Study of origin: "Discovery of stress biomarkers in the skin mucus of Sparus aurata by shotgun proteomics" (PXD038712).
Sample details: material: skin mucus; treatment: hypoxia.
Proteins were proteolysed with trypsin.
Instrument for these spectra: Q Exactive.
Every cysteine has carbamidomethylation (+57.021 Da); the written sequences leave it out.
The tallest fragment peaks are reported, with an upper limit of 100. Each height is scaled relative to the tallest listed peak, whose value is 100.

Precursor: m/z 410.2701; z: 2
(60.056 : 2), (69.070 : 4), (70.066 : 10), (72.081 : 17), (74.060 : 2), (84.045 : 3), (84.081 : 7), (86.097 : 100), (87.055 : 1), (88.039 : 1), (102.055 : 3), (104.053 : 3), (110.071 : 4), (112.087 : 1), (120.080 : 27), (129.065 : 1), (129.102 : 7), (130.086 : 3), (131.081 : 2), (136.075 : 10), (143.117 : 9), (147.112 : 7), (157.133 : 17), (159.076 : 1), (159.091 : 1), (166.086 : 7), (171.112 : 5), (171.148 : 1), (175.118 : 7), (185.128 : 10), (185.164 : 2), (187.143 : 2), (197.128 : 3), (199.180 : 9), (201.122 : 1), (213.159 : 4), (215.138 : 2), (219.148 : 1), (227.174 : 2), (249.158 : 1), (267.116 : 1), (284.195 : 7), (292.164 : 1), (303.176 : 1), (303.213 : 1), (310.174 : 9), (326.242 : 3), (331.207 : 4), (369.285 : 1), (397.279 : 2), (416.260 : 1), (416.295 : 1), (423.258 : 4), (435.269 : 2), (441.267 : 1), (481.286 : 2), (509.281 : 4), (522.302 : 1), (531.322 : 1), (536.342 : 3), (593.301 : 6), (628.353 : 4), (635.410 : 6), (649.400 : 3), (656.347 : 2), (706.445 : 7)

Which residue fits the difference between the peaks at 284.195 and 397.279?
Spacing 113.084 -> leucine or isoleucine (L/I), residue mass 113.084.

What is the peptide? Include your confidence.
IAVLLYK (99%)

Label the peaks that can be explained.
86.097 = L/I immonium; 157.133 = a2; 72.081 = V immonium; 185.128 = b2; 136.075 = Y immonium; 310.174 = y2; 143.117 = internal AV-CO; 199.180 = internal LL-CO; 129.102 = y1-H2O; 84.081 = K-NH3 immonium; 284.195 = b3; 706.445 = y6; 147.112 = y1; 635.410 = y5; 171.112 = internal AV; 213.159 = internal VL; 423.258 = y3; 536.342 = y4; 130.086 = y1-NH3; 326.242 = internal VLL; 227.174 = internal LL; 397.279 = b4; 185.164 = internal VL-CO; 292.164 = y2-H2O; 369.285 = a4

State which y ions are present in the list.
y1, y2, y3, y4, y5 and y6.

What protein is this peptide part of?
Basic leucine zipper and W2 domains 1a (BZW1, A0A671YUH8), residues 423 to 429.

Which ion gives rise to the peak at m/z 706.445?
m/z 706.445 is y6: the last 6 residues (AVLLYK), charge 1+.